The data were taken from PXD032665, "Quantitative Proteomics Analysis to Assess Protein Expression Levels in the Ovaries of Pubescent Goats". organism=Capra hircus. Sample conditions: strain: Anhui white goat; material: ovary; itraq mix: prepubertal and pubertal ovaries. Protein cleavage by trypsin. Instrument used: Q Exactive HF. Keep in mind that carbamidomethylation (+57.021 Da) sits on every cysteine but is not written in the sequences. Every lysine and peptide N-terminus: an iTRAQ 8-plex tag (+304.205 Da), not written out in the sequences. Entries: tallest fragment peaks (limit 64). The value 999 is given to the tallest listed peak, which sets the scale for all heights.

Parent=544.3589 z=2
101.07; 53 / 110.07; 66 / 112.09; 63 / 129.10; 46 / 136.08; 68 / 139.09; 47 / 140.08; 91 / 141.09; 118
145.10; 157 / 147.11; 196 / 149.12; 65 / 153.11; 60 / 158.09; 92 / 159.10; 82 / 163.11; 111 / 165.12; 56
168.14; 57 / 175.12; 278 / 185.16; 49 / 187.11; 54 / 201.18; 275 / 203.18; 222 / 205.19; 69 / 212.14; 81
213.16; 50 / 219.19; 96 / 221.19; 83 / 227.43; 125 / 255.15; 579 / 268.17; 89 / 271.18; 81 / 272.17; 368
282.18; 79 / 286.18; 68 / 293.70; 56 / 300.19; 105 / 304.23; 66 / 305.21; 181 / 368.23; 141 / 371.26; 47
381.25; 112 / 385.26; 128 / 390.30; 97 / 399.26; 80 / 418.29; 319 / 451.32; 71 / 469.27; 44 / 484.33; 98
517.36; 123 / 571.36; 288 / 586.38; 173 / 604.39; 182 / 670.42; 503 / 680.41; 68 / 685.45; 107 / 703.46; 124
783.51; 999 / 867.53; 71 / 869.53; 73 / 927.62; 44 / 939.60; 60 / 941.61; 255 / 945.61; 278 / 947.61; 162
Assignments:
255.15 y(2)-NH3+
670.42 y(6)+
272.17 y(2)+
418.29 b(1)+
571.36 y(5)+
175.12 y(1)+
604.39 b(3)+
586.38 b(3)-H2O+
368.23 y(3)-NH3+
385.26 y(3)+
703.46 b(4)+
517.36 b(2)+
685.45 b(4)-H2O+
300.19 SVL internal
484.33 y(4)+
390.30 a(1)+
158.09 y(1)-NH3+
399.26 VSVL internal
282.18 SVL-H2O internal
286.18 y(5)++
112.09 imm R-NH3
187.11 VS internal
213.16 VL internal
185.16 VL-CO internal
Putative IDs:
  IVSVLPR, near certain, 99%
Mods: only the fixed ones; Monoisotopic mass: 1086.7068 Da; Mass error: -3.2 ppm; Explained intensity: 45%; Bonds covered: 6 of 6; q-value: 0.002; Protein: Coiled-coil domain-containing protein 93 (CCDC93, A0A8C2R8M8); Residues: 150-156; Taxon: Capra hircus; Observed mass: 1086.703 Da